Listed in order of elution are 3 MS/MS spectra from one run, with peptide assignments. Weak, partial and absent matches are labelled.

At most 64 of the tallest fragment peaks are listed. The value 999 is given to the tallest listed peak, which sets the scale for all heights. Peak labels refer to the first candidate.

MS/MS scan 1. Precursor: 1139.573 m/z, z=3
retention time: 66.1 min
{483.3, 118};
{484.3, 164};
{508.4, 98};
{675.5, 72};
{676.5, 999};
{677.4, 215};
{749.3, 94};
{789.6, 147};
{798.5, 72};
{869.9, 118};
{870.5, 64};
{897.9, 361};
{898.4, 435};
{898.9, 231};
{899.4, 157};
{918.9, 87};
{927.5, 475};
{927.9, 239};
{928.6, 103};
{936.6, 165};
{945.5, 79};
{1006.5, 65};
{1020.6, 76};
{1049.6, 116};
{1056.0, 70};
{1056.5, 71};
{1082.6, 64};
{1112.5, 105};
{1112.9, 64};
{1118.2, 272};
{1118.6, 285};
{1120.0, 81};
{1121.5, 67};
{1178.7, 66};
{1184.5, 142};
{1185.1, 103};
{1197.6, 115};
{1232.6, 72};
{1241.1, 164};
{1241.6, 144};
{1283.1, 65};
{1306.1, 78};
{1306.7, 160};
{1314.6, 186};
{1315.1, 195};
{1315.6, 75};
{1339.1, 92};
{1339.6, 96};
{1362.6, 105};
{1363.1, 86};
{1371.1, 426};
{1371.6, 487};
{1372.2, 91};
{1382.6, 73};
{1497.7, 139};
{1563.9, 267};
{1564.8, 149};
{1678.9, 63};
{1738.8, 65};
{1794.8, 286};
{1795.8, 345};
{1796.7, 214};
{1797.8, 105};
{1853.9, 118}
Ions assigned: 508.4 y(2), 676.5 y(4), 677.4 y(4) isotope, 789.6 y(5), 798.5 b(6), 869.9 b(15)(2+), 918.9 b(16)-NH3(2+) or b(16)-H2O(2+), 927.5 b(16)(2+), 936.6 y(6), 945.5 b(7), 1006.5 b(18)(2+), 1049.6 y(7), 1056.0 b(19)(2+), 1082.6 b(8), 1120.0 b(20)(2+), 1178.7 y(8), 1184.5 b(21)(2+), 1197.6 b(9), 1241.1 b(22)(2+), 1306.7 y(9), 1315.1 b(23)(2+), 1371.6 b(24)(2+), 1382.6 b(11), 1563.9 y(12), 1564.8 y(12) isotope, 1678.9 y(13), 1738.8 b(15), 1853.9 b(16)
Candidates:
1. (+304.21)-GGPPGQFHDNANGGQN(+0.98)GTVQEIM(+15.99)IPAGK(+304.21) - weak, 50%
2. (+304.21)-GGPPGQFHDNAN(+0.98)GGQNGTVQEIM(+15.99)IPAGK(+304.21) - weak, 45%
These differ only in where the modification sits.
From protein: Far upstream element-binding protein 2 (KHSRP, Q92945)
Species: Homo sapiens

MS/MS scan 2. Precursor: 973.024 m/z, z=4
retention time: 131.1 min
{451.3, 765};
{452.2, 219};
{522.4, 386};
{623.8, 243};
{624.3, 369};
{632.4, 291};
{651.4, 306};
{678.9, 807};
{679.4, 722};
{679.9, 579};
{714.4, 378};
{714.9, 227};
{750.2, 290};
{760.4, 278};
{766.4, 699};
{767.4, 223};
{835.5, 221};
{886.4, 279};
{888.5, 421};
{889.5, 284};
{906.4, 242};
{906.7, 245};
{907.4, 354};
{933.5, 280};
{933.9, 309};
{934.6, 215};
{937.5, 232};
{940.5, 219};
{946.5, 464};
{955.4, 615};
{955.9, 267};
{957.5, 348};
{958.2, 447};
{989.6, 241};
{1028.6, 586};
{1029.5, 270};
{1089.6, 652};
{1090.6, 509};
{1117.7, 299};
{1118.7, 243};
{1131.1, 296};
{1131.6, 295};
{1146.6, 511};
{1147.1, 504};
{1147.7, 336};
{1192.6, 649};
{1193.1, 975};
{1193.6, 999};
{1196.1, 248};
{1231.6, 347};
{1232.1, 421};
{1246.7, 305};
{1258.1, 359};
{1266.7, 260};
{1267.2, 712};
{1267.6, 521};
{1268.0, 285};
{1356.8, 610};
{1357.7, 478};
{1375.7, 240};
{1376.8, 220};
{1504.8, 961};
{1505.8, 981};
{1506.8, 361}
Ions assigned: 451.3 y(1), 452.2 y(1) isotope, 522.4 y(2), 632.4 b(3), 651.4 y(3), 678.9 y(10)(2+), 714.4 y(11)(2+), 750.2 y(12)(2+), 760.4 b(4), 766.4 y(4), 767.4 y(4) isotope, 835.5 y(14)(2+), 888.5 b(5), 889.5 b(5) isotope, 989.6 b(6), 1089.6 y(7), 1090.6 y(7) isotope, 1117.7 b(7), 1118.7 b(7) isotope, 1146.6 y(8), 1193.1 y(21)(2+), 1196.1 b(19)(2+), 1231.6 b(20)(2+), 1246.7 b(8), 1266.7 b(21)(2+), 1356.8 y(10), 1357.7 y(10) isotope, 1375.7 b(9), 1376.8 b(9) isotope, 1504.8 b(10)
Candidates:
1. (+304.21)-TLLQQTQEEEPSTQSSQAVAAPLGPLLDEAK(+304.21) with an M+1 precursor - strong, 95%
Theoretical neutral mass: 3887.0661 Da
Matched intensity: 47%
Bond coverage: 18 of 30
From protein: tRNA endonuclease ANKZF1 (ANKZF1, Q9H8Y5)
Species: Homo sapiens
Residues whose order the peaks leave open: T1-L3, P11-Q17, A18-V19, P22-L23, P25-L27

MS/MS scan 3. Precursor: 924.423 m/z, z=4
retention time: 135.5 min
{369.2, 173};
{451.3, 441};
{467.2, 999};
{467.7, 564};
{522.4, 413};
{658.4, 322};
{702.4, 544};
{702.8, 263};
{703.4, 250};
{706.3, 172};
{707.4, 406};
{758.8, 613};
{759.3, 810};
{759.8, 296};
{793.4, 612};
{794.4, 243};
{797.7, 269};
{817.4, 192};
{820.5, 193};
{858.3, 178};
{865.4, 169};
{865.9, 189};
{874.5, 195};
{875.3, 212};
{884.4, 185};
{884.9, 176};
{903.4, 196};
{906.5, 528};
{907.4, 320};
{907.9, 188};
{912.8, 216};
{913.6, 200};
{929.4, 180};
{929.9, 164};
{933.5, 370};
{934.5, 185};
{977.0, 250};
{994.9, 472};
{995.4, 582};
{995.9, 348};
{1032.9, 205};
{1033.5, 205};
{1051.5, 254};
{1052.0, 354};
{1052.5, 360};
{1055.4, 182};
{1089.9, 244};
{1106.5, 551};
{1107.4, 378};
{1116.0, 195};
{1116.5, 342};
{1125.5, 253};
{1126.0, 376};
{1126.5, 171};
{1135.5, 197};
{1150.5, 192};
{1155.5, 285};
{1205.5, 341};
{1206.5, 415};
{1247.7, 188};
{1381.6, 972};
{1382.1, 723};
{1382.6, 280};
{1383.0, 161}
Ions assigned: 369.2 y(3), 467.2 b(5)(2+), 702.4 y(5), 758.8 b(10)(2+), 817.4 y(6), 929.9 b(13)(2+), 933.5 b(5), 934.5 b(5) isotope, 995.4 b(14)(2+), 1052.0 b(15)(2+), 1089.9 y(17)(2+), 1106.5 y(8), 1107.4 y(8) isotope, 1116.0 b(16)(2+), 1205.5 y(9)
Candidates:
1. (+304.21)-RPYPDPEDEIPDEMIQC(+57.02)VVC(+57.02)EDWFHGR with an M+1 precursor - strong, 90%
Theoretical neutral mass: 3692.6659 Da
Matched intensity: 28%
Bond coverage: 11 of 26
From protein: Putative E3 ubiquitin-protein ligase UBR7 (UBR7, Q8N806)
Species: Homo sapiens
Residues whose order the peaks leave open: R1-D5, P6-I10, P11-E13, C17-V18, C20-E21, W23-F24, H25-R27

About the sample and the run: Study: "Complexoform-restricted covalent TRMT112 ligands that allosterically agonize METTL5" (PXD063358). This sample is of Homo sapiens origin. Conditions of this sample: strain: Ramos; material: cells; extract: streptavidin enrichment of probe-labelled proteins (protein-directed ABPP); method: TMT multiplex, MS3, Orbitrap; multiplexed conditions: DMSO or competitors FWG-1A, FWG-1B, FWG-2A, FWG-2B (50 µM, 3 h) followed by alkyne probes FWG-3A, FWG-3B, FWG-4A, FWG-4B (10 µM, 1 h); fraction: 06. The proteins had been digested by trypsin. Fragmentation: CID. Low-resolution MS/MS; allow 0.5 m/z on fragment masses.